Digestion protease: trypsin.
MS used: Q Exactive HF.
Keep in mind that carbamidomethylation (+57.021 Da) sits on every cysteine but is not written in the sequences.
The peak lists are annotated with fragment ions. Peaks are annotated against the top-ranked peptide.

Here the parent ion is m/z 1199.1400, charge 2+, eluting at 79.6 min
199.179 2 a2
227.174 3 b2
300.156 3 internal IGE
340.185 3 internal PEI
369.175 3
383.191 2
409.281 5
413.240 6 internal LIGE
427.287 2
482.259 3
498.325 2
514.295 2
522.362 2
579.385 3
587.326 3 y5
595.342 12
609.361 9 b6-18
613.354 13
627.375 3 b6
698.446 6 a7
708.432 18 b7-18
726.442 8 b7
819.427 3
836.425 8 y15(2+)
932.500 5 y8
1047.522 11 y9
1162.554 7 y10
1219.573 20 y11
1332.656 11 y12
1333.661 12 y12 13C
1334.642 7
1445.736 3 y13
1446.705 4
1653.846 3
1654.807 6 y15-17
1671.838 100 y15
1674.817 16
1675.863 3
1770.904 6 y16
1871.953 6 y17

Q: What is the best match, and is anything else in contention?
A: LLIGETVPEILGN(deam)DLTMNQGIR, very strong, 99%

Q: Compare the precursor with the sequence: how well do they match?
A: Error in ppm: +1.4 (calculated m/z 1199.1383).